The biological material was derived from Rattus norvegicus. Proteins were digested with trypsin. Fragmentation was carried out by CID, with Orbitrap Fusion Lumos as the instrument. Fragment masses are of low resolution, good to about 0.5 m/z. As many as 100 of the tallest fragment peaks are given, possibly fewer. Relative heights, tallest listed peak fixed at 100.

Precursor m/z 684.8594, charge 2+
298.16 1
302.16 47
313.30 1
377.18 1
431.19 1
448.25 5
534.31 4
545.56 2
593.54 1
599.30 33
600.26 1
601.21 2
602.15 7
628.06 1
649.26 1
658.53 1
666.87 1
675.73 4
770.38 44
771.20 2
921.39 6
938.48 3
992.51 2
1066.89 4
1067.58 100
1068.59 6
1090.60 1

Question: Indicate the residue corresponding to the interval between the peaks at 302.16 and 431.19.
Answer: The spacing comes out at 129.03. That corresponds to glutamate (E), residue mass 129.04.

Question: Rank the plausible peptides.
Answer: [TMT6plex]-FAPPQPAEPW
Probability: 99%
Alternatives: -

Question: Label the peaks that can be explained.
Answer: y2 = 302.16 | y3 = 431.19 | b2 = 448.25 | y5 = 599.30 | y5 M+1 = 600.26 | precursor-H2O^2 = 675.73 | b5 = 770.38 | b5 M+1 = 771.20 | b7 = 938.48 | y9 = 992.51 | b8 = 1067.58 | b8 M+1 = 1068.59